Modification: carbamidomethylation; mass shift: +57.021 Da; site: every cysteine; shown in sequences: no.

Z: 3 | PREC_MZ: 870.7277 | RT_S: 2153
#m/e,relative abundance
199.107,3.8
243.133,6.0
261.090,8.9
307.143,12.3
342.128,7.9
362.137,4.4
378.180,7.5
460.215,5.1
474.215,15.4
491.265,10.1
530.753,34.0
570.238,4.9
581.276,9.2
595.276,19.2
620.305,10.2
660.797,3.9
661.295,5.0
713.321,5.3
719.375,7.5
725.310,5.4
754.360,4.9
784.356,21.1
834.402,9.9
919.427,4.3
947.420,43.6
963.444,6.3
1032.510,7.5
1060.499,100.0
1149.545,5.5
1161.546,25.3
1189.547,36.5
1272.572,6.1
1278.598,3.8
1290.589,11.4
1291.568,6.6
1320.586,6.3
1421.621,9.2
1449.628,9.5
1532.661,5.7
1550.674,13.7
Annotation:
307.143	y2
378.180	y3
491.265	y4
620.305	y5
719.375	y6
834.402	y7
963.444	y8
1161.546	y10
581.276	y10 2+
1290.589	y11
1421.621	y12
713.321	b7
784.356	b8
947.420	b9
474.215	b9 2+
1060.499	b10
530.753	b10 2+
1189.547	b11
595.276	b11 2+
1320.586	b12
660.797	b12 2+
1449.628	b13
1550.674	b14
1272.572	y11-H2O
1532.661	b14-H2O
919.427	a9
1032.510	a10
199.107	int TP
243.133	int IE
261.090	int EM
342.128	int PED
362.137	int MET
570.238	int PEDVE
661.295	b12 2+ 13C
Plausible peptides:
1. EGRPSGEAYIEMETPEDVELACK: 0.99
Mass error: -0.5 ppm; From protein: RRM domain-containing protein (NEZAVI_LOCUS13566, A0A9P0HPG4); Protein's organism: Nezara viridula; Neutral mass: 2609.161 Da; Residues whose order the peaks leave open: E1-E7, C22-K23

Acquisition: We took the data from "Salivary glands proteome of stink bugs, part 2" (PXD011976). The specimen is from Nezara viridula. Experimental condition: material: salivary glands; sex and stage: mature female; extract: soluble protein extract, trypsin digest. Proteins were cut into peptides with trypsin. Measurements were performed with Q Exactive Plus as the instrument.